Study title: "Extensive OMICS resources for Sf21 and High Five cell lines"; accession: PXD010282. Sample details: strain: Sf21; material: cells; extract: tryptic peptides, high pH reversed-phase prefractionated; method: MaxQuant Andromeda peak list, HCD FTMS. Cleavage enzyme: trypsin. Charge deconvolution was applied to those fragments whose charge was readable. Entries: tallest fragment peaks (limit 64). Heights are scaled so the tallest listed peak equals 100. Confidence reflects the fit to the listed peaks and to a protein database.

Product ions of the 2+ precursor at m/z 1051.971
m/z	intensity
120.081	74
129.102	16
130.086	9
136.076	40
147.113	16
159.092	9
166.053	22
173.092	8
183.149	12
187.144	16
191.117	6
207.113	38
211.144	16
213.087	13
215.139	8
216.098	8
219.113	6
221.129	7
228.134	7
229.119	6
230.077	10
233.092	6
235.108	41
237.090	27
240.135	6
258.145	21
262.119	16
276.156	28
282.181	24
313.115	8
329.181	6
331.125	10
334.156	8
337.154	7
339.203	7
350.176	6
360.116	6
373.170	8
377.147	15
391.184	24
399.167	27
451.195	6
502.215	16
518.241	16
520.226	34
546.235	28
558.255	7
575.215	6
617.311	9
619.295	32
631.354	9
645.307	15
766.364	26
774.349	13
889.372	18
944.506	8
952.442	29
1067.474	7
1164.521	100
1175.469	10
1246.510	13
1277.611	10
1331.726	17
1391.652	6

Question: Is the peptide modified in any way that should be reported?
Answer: No reportable modification.

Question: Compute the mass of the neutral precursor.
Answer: It is 2101.927 Da, since (m/z − 1.00728) × 2 gives that value.

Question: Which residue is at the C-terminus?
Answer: Lysine, i.e. K.

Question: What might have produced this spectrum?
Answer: YAFNDTNLPDWFVEDEK
Match confidence: 99%

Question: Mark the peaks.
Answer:
147.113: y1
276.156: y2
391.184: y3
520.226: y4
619.295: y5
766.364: y6
952.442: y7
1067.474: y8
1164.521: y9
1277.611: y10
1391.652: y11
235.108: b2
129.102: y1-H2O
130.086: y1-NH3
258.145: y2-H2O
373.170: y3-H2O
502.215: y4-H2O
207.113: a2
183.149: internal-LP-CO
191.117: internal-AF-CO
211.144: internal-LP
213.087: internal-PD
216.098: internal-TN
219.113: internal-AF
228.134: internal-NL
229.119: internal-VE
230.077: internal-ND
262.119: internal-FN
313.115: internal-NDT-H2O
329.181: internal-TNL
331.125: internal-NDT
334.156: internal-WF
377.147: internal-FND
399.167: internal-PDW
546.235: internal-PDWF
645.307: internal-PDWFV
774.349: internal-PDWFVE
120.081: immonium F
136.076: immonium Y
159.092: immonium W

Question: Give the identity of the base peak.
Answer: m/z 1164.521 is labelled y9, which refers to the last 9 residues (PDWFVEDEK), charge 1+.

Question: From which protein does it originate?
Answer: Putative rRNA methyltransferase (LOC118266731, A0A2H1VBU3, Spodoptera frugiperda), residues 675 to 691.